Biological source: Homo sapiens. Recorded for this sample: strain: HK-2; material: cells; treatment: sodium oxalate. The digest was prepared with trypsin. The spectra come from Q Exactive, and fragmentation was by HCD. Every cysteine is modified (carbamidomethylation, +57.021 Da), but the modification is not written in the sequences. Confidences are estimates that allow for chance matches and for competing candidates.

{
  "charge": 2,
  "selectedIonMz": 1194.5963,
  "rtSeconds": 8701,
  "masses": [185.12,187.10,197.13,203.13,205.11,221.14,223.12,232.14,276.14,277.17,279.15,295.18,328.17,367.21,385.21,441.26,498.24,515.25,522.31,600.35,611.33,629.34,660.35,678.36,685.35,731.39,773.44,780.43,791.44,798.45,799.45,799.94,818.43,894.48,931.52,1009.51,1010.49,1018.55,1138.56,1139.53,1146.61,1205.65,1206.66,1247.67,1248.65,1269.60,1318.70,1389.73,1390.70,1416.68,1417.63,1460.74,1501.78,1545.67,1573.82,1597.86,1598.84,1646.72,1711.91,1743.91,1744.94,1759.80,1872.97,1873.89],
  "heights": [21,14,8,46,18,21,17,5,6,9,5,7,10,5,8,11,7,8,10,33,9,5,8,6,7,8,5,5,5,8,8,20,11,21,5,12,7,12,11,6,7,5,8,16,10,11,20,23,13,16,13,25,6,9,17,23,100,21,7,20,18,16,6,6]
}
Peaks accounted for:
522.31,y_4
894.48,y_8
1009.51,y_9 +N[+0.9840]
1138.56,y_10 +E
1269.60,y_11 +M
1416.68,y_12 +F
1545.67,y_13 +E
1646.72,y_14 +T
1759.80,y_15 +I
385.21,b_4
629.34,b_6 +MI
367.21,b_4-H2O
498.24,b_5-H2O
611.33,b_6-H2O
Rank 1: STPVMIITEFMEN[+0.9840]GSLDSFLR (prob. 0.90)
Mods: deamidation on N13 | Elemental formula: C105H166N24O35S2 | Monoisotopic mass: 2387.1389 Da | Precursor error: +16.4 ppm | Bond coverage: 10 of 20 | From protein: Ephrin type-B receptor 2 (EPHB2, P29323) | Residues: 692-712 | Order not shown by the fragments: S1-V4, M5-I6, G14-D17, S18-R21